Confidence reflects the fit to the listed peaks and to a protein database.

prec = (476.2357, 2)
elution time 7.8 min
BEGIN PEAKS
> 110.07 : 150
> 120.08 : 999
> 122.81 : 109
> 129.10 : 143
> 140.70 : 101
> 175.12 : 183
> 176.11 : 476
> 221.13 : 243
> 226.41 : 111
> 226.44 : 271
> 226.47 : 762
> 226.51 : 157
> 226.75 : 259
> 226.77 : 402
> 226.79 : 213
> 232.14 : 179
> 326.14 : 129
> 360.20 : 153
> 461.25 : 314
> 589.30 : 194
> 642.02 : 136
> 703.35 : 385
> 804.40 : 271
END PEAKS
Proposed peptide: FTNQTQGR
Confidence in the match: high, 99%
Molecular formula: C39H62N14O14; Monoisotopic mass: 950.4570 Da; Precursor mass error: -0.2 ppm; Bond coverage: 7 of 7; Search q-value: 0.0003; Source protein: Peroxisomal membrane protein 11A (PEX11A, O75192); Residues: 7-14; Species: Homo sapiens; Neutral mass: 950.457 Da
Fragment matches: y1 at 175.12, y2 at 232.14, y3 at 360.20, y4 at 461.25, y5 at 589.30, y6 at 703.35, y7 at 804.40, a2 at 221.13, F immonium at 120.08

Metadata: The sample under study is from Homo sapiens. Sample conditions: strain: HEK293T; material: peroxisome immunoprecipitate; extract: anti-HA immunoprecipitation (PEROXO-IP); pool: Control-PEROXO and HA-PEROXO cells combined, high pH fractionated. Cleaved with trypsin. MS2 spectra: HCD, acquired on Q Exactive HF-X.